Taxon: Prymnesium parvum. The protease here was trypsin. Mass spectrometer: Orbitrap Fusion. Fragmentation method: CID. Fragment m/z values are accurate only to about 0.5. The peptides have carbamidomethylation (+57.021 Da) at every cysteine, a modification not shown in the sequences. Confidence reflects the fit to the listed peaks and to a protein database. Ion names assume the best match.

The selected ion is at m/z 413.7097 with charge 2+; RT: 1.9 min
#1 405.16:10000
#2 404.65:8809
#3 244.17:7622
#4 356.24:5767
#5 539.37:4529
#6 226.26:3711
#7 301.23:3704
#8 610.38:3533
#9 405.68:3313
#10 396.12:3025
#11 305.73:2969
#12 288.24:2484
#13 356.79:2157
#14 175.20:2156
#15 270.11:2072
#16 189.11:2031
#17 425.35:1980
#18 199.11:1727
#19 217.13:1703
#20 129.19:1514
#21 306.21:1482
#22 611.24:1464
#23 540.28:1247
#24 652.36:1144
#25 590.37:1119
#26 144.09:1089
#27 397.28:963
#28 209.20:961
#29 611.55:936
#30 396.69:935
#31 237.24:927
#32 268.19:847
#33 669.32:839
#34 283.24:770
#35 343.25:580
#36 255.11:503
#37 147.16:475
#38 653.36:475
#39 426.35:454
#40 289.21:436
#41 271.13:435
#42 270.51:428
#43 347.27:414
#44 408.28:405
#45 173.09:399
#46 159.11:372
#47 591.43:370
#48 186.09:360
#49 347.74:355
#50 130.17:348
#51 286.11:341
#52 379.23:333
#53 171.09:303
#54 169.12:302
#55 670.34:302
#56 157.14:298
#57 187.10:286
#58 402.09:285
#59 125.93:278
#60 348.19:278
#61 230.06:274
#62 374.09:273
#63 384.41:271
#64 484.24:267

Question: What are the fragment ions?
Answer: 175.20 (y1); 425.35 (y3); 539.37 (y4); 610.38 (y5); 305.73 (y5++); 356.24 (y6++); 217.13 (b2); 652.36 (b6); 157.14 (y1-H2O); 408.28 (y3-NH3); 199.11 (b2-H2O); 189.11 (a2); 288.24 (y2 or b3); 405.16 (prec-H2O++); 426.35 (y3 M+1); 540.28 (y4 M+1); 611.24 (y5 M+1); 653.36 (b6 M+1)

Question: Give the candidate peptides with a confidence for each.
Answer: DTANHLR
Match probability: 0.99